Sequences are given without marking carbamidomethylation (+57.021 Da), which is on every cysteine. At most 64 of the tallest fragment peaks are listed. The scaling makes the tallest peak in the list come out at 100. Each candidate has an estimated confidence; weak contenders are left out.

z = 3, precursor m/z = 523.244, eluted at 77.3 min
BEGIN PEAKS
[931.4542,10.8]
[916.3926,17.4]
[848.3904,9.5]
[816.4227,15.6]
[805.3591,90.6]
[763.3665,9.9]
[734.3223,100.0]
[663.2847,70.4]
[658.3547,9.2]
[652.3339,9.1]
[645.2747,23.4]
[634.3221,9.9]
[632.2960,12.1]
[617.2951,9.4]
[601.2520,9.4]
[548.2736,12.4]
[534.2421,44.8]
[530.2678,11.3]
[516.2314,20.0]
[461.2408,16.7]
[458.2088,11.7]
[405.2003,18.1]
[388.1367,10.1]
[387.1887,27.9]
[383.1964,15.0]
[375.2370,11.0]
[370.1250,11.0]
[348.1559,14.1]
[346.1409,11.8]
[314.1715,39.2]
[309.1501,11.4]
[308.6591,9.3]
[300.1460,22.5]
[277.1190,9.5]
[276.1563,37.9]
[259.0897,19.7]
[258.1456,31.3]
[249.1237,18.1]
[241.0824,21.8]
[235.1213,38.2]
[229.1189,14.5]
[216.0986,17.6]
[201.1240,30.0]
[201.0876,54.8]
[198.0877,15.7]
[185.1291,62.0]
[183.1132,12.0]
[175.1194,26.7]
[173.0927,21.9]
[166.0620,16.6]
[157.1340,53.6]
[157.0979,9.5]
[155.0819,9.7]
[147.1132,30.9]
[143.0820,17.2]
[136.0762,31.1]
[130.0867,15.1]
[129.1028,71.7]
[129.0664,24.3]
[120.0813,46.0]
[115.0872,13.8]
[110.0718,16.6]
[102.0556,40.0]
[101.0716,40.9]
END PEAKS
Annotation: 147.1132 y1; 276.1563 y2; 405.2003 y3; 534.2421 y4; 663.2847 y5; 734.3223 y6; 805.3591 y7; 185.1291 b2; 314.1715 b3; 461.2408 b4; 548.2736 b5; 763.3665 b7; 129.1028 y1-18; 130.0867 y1-17; 258.1456 y2-18; 387.1887 y3-18; 516.2314 y4-18; 645.2747 y5-18; 916.3926 y8-17; 458.2088 y8-18^2+; 530.2678 b5-18; 617.2951 b6-18; 157.1340 a2; 115.0872 internal AA-28; 143.0820 internal AA; 173.0927 internal AE-28; 198.0877 internal SQ-18; 201.0876 internal AE; 216.0986 internal SQ; 249.1237 internal EF-28; 277.1190 internal EF; 348.1559 internal AEF; 370.1250 internal EEE-18; 388.1367 internal EEE; 101.0716 Imm-Q; 102.0556 Imm-E; 120.0813 Imm-F
ID: LAEFSSQAAEEEEK
Est. probability: 0.99
Formula: C66H102N16O28; Theoretical neutral mass: 1566.7049 Da; Bonds covered: 11 of 13; Protein: Myosin-14 (MYH14, Q7Z406); Protein positions: 1025-1038; Order not shown by the fragments: L1-A2, S6-Q7

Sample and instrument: Species of origin: Homo sapiens. The sample: material: colorectal tissue, microdissected cells (FFPE); clinical group: adenoma. The proteins were cleaved with trypsin. Fragment ions were generated by HCD.